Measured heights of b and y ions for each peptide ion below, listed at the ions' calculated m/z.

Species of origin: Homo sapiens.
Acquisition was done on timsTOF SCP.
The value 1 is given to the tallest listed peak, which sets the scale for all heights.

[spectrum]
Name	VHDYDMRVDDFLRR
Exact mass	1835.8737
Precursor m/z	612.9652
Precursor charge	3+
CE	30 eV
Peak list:
237.135:0.48 b2
296.190:0.65 y4(2+)
352.162:0.87 b3
353.703:0.86 y5(2+)
460.751:0.94 y7(2+)
508.735:0.63 b8(2+)
566.248:0.54 b9(2+)
591.373:0.08 y4
604.322:0.65 y9(2+)
623.761:0.62 b10(2+)
630.252:0.52 b5
661.835:0.52 y10(2+)
706.399:0.16 y5
743.367:0.54 y11(2+)
800.880:1.00 y12(2+)
821.426:0.17 y6
917.393:0.36 b7
920.495:0.07 y7
1016.462:0.27 b8

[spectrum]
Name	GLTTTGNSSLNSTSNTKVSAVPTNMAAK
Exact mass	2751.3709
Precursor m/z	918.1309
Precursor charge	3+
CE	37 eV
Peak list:
272.160:0.38 b3
289.187:0.30 y3
373.208:0.45 b4
420.228:0.29 y4
474.256:0.51 b5
495.258:0.39 y10(2+)
531.277:0.38 b6
608.840:0.38 y12(2+)
635.318:0.34 y6
645.320:0.20 b7
732.352:0.22 b8
732.371:0.70 y7
831.439:0.31 y8
853.941:0.52 y17(2+)
882.442:1.00 b18(2+)
902.476:0.35 y9
910.962:0.57 y18(2+)
932.468:0.09 b10
967.504:0.56 y19(2+)
989.508:0.38 y10
1011.011:0.59 b21(2+)
1011.020:0.29 y20(2+)
1054.536:0.58 y21(2+)
1133.543:0.19 b12
1140.068:0.65 y23(2+)

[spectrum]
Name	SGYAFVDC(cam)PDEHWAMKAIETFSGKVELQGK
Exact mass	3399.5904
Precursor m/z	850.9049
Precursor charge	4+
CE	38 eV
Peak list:
308.124:1.00 b3
332.193:0.24 y3
379.161:0.68 b4
445.277:0.11 y4
526.230:0.28 b5
574.320:0.34 y5
597.330:0.52 y11(2+)
625.298:0.26 b6
673.388:0.53 y6
740.325:0.14 b7
858.504:0.06 y8
945.536:0.23 y9
1092.605:0.30 y10
1202.602:0.05 y21(2+)